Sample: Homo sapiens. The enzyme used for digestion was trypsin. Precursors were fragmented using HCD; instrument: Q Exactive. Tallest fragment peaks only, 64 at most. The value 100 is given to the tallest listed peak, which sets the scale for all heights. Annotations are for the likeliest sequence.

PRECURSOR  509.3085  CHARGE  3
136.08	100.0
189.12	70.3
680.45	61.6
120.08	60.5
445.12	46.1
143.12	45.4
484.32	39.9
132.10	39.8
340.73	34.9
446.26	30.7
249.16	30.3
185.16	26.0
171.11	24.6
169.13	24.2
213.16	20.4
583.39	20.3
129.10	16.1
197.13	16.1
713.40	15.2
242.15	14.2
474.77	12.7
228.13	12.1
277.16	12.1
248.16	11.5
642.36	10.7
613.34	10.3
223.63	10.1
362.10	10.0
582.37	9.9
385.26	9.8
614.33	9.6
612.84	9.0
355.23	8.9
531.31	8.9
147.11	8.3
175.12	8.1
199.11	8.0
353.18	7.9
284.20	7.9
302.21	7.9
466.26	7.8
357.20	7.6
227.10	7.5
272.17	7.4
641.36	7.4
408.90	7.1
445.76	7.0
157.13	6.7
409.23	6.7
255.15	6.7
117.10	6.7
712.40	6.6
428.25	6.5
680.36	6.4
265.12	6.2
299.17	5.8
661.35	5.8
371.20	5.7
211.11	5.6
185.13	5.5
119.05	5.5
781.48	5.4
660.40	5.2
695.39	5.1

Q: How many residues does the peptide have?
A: The peptide has 14 residues.

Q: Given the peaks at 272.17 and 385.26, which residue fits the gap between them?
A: Observed 113.09, residue mass 113.08, matched to leucine or isoleucine (L/I).

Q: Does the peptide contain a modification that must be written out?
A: No, none.

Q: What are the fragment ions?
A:
175.12,y1
272.17,y2
385.26,y3
484.32,y4
583.39,y5
680.45,y6
340.73,y6++
781.48,y7
228.13,b2
582.37,b6
255.15,y2-NH3
211.11,b2-NH3
242.15,int(GLA)
299.17,int(QGL)
355.23,int(GLAL)
136.08,Y immonium

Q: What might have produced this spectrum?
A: VQGLALYTPVVLPR (99%)

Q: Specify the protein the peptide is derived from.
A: Angiotensinogen (AGT, P01019), residues 215 to 228.

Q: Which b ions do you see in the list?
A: b2 and b6.